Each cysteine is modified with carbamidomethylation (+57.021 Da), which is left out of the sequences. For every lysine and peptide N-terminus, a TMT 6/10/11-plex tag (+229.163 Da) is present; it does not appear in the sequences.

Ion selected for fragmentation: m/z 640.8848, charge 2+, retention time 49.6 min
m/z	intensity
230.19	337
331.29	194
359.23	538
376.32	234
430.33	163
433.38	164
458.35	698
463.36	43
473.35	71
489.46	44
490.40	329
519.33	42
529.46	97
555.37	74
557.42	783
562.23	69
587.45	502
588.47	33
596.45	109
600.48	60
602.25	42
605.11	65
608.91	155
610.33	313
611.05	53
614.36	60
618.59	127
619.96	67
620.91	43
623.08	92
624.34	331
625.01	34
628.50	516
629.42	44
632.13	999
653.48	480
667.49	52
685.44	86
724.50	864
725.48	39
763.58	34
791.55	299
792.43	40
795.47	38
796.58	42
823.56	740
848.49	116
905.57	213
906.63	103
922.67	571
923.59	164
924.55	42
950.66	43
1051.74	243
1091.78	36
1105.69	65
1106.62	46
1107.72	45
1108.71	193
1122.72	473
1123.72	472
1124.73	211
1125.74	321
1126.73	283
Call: EVVAYNK
Assignment confidence: 99%
Mods: only the fixed ones
Intensity explained: 60%
Bond coverage: 6 of 6
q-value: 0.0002
Taxon: Homo sapiens
Annotation:
a1 331.29
b1 359.23
y1 376.32
a2 430.33
b2 458.35
y2-NH3 473.35
y2 490.40
a3 529.46
b3 557.42
a4 600.48
b4 628.50
b4+i 629.42
parent-H2O(2+) 632.13
y3 653.48
y4 724.50
y4+i 725.48
a5 763.58
b5 791.55
b5+i 792.43
y5 823.56
b6 905.57
b6+i 906.63
y6 922.67
y6+i 923.59

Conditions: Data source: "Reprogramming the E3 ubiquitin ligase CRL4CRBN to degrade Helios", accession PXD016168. The analysed material came from Homo sapiens. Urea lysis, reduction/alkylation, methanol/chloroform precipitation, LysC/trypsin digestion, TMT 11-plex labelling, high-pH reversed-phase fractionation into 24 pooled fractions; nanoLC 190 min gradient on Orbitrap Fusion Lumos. The sample: run type: fraction series; strain: Jurkat; material: cells; health: T-cell acute lymphoblastic leukemia cell line; time: 4 hours; tmt channels: vehicle (DMSO) x3, ALV1 1 µM, ALV2 1 µM; fraction: 20. The proteins underwent trypsin digestion. Spectra were acquired by CID fragmentation; the instrument was Orbitrap Fusion Lumos. Fragment masses are of low resolution, good to about 0.5 m/z.